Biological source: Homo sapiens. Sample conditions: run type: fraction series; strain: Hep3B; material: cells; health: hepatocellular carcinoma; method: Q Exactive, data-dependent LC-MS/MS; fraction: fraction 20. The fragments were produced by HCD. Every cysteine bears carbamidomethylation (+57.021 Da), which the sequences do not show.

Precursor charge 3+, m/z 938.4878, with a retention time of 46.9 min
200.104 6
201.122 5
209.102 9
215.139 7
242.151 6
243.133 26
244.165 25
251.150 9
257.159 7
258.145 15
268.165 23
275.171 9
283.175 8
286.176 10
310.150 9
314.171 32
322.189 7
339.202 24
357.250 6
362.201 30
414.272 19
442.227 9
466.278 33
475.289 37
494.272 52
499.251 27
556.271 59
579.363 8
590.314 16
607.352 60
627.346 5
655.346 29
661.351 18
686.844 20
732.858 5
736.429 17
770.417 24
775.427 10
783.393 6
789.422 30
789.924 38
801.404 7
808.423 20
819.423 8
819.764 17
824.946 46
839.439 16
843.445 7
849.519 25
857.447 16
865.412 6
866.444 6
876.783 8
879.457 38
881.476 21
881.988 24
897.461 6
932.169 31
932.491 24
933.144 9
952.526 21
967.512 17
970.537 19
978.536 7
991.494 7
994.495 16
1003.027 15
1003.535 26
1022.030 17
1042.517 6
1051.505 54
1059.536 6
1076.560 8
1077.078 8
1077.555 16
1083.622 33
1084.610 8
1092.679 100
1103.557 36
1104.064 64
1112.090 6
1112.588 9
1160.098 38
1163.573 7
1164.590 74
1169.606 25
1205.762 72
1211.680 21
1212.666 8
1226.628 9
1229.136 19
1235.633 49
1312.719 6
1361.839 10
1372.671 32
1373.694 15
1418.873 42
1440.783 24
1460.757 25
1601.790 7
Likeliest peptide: ALTAHLYSLLQTQHALGDAFADLSQK isolated at M+1
Confidence: 90%
Modifications: none
Theoretical neutral mass: 2811.4555 Da
Intensity explained: 64%
Backbone bonds with an ion: 22 of 25
Organism: Homo sapiens
Precursor neutral mass: 2812.442 Da (M+1 peak)
Order not fixed by the main ion series: A1-L2, A4-H5, Q25-K26
Annotated peaks:
201.12,int. SL
209.10,int. AH
215.14,int. LT
242.15,int. LQ
251.15,int. HL
257.16,y2-H2O
258.15,y2-NH3
268.17,b3-H2O
275.17,y2
286.18,b3
310.15,int. TAH
322.19,int. AHL
339.20,b4-H2O
362.20,y3
466.28,a5
475.29,y4
494.27,b5
579.36,a6
590.31,y5
607.35,b6
661.35,y6
686.84,y13^2
770.42,b7
789.42,b14^2
789.92,b14^2 iso1
801.40,y15^2
808.42,y7
824.95,b15^2
839.44,b8-H2O
857.45,b8
876.78,y24^3
879.46,y8
881.48,b16^2
932.17,p-H2O^3
932.49,p-NH3^3
952.53,b9-H2O
967.51,b18^2
970.54,b9
994.50,y9
1003.03,b19^2
1003.54,b19^2 iso1
1022.03,y19^2
1051.51,y10
1076.56,b20^2
1083.62,b10
1103.56,y20^2
1104.06,y20^2 iso1
1112.09,b21^2
1112.59,b21^2 iso1
1160.10,y21^2
1164.59,y11
1169.61,b22^2
1211.68,b11
1235.63,y12
1312.72,b12
1372.67,y13
1440.78,b13
1601.79,y15